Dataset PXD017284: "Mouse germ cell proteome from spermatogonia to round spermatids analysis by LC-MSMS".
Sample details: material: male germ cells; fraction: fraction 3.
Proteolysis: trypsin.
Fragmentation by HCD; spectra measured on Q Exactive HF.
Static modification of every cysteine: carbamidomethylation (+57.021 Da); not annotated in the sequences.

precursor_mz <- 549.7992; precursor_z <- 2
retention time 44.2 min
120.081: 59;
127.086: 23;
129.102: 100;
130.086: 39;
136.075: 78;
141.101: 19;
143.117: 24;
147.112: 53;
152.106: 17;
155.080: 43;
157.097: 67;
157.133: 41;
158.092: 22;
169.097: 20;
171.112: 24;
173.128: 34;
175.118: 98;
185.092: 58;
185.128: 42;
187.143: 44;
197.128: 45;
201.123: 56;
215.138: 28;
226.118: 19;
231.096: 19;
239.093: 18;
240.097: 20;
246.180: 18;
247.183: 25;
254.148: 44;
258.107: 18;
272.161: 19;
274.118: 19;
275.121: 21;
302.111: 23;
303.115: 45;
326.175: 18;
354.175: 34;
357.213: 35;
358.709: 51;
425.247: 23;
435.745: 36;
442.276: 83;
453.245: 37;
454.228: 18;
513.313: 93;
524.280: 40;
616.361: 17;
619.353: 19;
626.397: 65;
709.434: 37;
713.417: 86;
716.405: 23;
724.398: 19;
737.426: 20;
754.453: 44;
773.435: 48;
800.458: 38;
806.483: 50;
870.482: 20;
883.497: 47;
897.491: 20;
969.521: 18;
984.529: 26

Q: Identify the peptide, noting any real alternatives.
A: VEPGPALM[Oxidation]LR
Certainty: 0.99
Runners-up: none

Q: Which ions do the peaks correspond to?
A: y1 = 175.118 | a2 = 201.123 | y6 2+ = 358.709 | y8-CH4SO = 806.483 | y7 = 773.435 | y7-CH4SO = 709.434 | y8 2+ = 435.745 | y6 = 716.405 | y1-NH3 = 158.092 | y8 = 870.482 | y5 = 619.353 | b3 = 326.175
Likely co-fragmented peptide: LTEQLAGPLR (2+), giving b2 = 215.138 | y4 = 442.276 | y5 = 513.313 | y6 = 626.397 | y7 = 754.453 | y8 = 883.497